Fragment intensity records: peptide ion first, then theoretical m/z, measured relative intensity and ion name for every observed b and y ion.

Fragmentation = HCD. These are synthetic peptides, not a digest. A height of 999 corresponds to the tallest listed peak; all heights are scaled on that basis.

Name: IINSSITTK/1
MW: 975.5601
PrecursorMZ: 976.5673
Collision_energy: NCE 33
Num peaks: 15
147.11 134 y1
227.18 424 b2
248.16 260 y2
341.22 483 b3
349.21 999 y3
428.25 250 b4
462.29 479 y4
515.28 390 b5
549.32 400 y5
628.37 114 b6
636.36 400 y6
729.41 130 b7
750.40 664 y7
830.46 34 b8
863.48 162 y8

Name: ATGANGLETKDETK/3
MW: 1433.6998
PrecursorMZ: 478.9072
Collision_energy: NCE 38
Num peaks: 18
147.11 846 y1
173.09 638 b2
230.11 125 b3
248.16 999 y2
361.19 118 y6^2
377.20 204 y3
425.71 128 y7^2
492.23 571 y4
510.76 338 y9^2
567.79 228 y10^2
594.28 119 b12^2
603.30 122 y11^2
620.33 352 y5
631.81 133 y12^2
721.37 728 y6
850.42 876 y7
963.50 189 y8
1020.52 312 y9

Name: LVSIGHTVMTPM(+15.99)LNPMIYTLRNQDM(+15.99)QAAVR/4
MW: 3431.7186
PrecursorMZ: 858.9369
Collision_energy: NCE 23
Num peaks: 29
175.12 61 y1
213.16 132 b2
300.19 49 b3
520.28 37 b10^2
568.81 42 b11^2
607.36 40 b6
641.66 163 y16^3
642.33 291 b12^2
679.67 26 y17^3
691.36 72 y6
698.87 39 b13^2
709.86 48 y12^2
791.39 202 y13^2
798.73 336 y20^3
807.47 52 b8
832.41 75 y21^3
847.94 255 y14^2
913.46 117 y15^2
938.51 127 b9
961.98 999 y16^2
1007.49 35 y26^3
1019.00 275 y17^2
1039.56 266 b10
1058.54 45 b19^2
1074.20 76 y28^3
1075.55 236 y18^2
1149.06 38 y19^2
1197.59 80 y20^2
1283.65 76 b12